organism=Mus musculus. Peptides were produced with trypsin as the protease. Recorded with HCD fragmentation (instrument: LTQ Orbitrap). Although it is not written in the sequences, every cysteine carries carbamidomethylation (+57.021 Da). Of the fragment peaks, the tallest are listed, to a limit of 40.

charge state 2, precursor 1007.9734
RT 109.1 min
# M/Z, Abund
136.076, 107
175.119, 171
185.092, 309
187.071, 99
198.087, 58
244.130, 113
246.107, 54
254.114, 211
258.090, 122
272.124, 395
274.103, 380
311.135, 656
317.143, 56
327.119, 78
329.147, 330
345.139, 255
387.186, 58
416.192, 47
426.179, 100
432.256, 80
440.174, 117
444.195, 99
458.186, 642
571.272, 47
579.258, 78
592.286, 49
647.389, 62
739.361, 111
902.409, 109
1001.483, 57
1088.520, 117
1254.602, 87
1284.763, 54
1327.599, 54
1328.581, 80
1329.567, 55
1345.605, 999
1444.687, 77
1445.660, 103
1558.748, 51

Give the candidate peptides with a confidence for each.
(ac)-AASGELVPCSVYFCGSIR, very high

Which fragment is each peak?
m/z 1345.61: y11
m/z 311.14: b4-H2O
m/z 458.19: b5
m/z 272.12: b3
m/z 274.10: int(SGE)
m/z 329.15: b4
m/z 185.09: b2
m/z 345.14: int(ASGE)
m/z 254.11: b3-H2O
m/z 175.12: y1
m/z 258.09: int(PC)
m/z 440.17: b5-H2O
m/z 1088.52: y9
m/z 244.13: a3
m/z 739.36: y6
m/z 902.41: y7
m/z 136.08: Imm-Y
m/z 187.07: int(GE)
m/z 444.20: int(VPCS)
m/z 432.26: y4
m/z 1328.58: y11-NH3
m/z 1444.69: y12
m/z 387.19: int(SGEL)
m/z 1001.48: y8
m/z 1327.60: y11-H2O
m/z 592.29: y5
m/z 571.27: b6

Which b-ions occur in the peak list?
b2, b3, b4, b5 and b6.